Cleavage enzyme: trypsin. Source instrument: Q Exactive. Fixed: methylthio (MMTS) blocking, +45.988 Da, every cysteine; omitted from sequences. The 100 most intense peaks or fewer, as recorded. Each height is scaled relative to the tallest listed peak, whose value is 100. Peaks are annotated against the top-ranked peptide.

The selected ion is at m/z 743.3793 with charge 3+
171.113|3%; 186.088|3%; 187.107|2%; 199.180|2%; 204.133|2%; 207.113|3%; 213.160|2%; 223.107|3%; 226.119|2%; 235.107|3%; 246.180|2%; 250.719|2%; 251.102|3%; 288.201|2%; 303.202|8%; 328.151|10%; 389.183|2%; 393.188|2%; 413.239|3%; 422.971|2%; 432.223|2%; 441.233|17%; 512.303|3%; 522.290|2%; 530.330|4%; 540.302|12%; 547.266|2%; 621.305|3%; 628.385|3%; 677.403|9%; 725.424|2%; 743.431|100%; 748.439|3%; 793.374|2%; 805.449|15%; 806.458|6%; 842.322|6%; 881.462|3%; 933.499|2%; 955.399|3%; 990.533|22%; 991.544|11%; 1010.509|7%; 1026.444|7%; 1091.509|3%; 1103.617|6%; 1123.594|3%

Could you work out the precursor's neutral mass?
Multiplying (m/z − 1.00728) by 3 gives a neutral mass of 2227.116 Da.

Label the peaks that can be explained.
246.180 is y2; 530.330 is y5; 677.403 is y6; 748.439 is y7; 805.449 is y8; 933.499 is y9; 990.533 is y10; 1103.617 is y11; 235.107 is b2; 842.322 is b7; 955.399 is b8; 1026.444 is b9; 207.113 is a2; 171.113 is internal AV; 186.088 is internal GQ; 213.160 is internal VL; 413.239 is internal EIAV; 432.223 is internal FGQV; 806.458 is y8 isotope; 991.544 is y10 isotope

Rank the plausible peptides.
YASDFEEIAVLGQGAFGQVVK (0.99)

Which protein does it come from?
eIF-2-alpha kinase GCN2 (GCN2, P15442), residues 595 to 615.

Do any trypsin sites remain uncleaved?
No.

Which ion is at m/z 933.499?
The ion y9 gives the peak at m/z 933.499; it corresponds to the last 9 residues (QGAFGQVVK), charge 1+.